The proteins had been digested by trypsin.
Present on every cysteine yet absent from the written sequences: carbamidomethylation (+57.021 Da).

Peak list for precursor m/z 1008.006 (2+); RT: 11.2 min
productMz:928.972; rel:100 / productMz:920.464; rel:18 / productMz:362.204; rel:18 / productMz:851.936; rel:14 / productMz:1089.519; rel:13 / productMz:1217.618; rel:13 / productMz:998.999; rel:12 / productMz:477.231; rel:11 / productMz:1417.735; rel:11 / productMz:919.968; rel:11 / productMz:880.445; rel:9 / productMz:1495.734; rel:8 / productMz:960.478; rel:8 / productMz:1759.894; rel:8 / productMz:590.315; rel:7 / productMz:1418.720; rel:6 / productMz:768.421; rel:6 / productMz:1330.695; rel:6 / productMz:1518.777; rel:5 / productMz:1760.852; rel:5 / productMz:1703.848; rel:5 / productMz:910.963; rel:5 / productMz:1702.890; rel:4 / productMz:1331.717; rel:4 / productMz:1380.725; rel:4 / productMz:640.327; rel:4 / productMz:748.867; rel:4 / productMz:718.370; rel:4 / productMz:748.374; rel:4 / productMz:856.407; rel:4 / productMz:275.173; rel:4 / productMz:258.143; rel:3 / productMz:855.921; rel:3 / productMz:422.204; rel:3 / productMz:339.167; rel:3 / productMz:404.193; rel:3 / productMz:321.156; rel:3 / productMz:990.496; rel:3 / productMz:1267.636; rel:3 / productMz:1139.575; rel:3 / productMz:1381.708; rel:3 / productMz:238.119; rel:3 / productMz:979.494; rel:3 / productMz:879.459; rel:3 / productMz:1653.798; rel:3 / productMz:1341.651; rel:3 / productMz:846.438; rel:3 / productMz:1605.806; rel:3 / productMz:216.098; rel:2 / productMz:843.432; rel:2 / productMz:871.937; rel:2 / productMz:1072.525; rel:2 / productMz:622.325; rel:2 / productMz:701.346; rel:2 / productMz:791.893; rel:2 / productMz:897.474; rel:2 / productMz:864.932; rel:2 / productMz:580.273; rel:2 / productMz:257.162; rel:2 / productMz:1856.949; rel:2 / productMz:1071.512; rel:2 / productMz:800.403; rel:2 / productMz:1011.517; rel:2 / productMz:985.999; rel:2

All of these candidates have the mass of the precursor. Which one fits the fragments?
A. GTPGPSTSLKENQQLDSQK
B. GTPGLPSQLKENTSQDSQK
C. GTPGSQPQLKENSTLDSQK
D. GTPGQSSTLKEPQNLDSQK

A (GTPGPSTSLKENQQLDSQK). The b and y ions that match come to 21 for A, 11 for B, 12 for C and 12 for D.

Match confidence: almost certain, 99%
Matched peaks:
216.098  int(SQ)
238.119  b3-H2O
257.162  y2-H2O
258.143  y2-NH3
275.173  y2
339.167  int(PGPS)
362.204  y3
477.231  y4
580.273  b7-H2O
590.315  y5
640.327  b13-H2O^2
701.346  y6-NH3
718.370  y6
843.432  y15-NH3^2
846.438  y7
851.936  y15^2
871.937  y16-NH3^2
880.445  y16^2
919.968  y17-H2O^2
920.464  y17-NH3^2
928.972  y17^2
960.478  y8
979.494  y18^2
998.999  precursor-H2O^2
1071.512  y9-H2O
1089.519  y9
1217.618  y10
1330.695  y11
1417.735  y12
1518.777  y13
1605.806  y14
1653.798  b16
1702.890  y15
1759.894  y16
1856.949  y17